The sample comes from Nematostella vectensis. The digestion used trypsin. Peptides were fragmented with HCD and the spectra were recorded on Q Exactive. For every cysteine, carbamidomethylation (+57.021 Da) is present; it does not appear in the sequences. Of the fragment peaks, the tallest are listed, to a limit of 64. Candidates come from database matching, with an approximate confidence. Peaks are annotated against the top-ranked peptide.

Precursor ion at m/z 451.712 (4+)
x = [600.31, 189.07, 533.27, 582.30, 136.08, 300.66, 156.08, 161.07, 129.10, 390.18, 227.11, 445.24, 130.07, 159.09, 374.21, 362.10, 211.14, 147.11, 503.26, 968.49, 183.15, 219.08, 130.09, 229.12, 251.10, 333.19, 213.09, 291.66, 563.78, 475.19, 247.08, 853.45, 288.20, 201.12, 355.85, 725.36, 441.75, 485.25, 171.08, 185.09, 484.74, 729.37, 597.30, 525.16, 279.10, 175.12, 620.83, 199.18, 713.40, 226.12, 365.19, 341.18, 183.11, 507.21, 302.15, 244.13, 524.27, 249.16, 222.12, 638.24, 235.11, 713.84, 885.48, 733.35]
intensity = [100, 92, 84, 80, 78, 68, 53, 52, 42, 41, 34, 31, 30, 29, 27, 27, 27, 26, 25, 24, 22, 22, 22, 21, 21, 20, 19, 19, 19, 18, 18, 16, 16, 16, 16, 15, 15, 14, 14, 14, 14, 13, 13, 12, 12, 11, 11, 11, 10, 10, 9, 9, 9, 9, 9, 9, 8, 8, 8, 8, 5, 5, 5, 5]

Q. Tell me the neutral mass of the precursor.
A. Result 1802.819 Da; calc: (m/z − 1.00728) × 4.

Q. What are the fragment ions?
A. y1-18 129.10, y1-17 130.09, imm Y 136.08, y1 147.11, imm W 159.09, a2 201.12, b2 229.12, y2 333.19, internal PDK 341.18, y8(3+) 355.85, internal DMD 362.10, b4 475.19, y7(2+) 484.74, y7(2+) iso1 485.25, y8-18(2+) 524.27, internal DMDY 525.16, y8(2+) 533.27, y4 597.30, b5 638.24, y11-18(2+) 713.84, y5 725.36, internal PDKQYT 733.35, y6 853.45, y7 968.49

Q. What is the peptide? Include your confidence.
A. IDMDYTPDKQYTWK (99%)

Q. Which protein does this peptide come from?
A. Vitellogenin (NEMVEDRAFT_v1g205229, A7S177), residues 995 to 1008.

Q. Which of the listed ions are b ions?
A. b2, b4 and b5.

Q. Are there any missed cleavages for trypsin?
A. The number of missed sites is 1: after K9.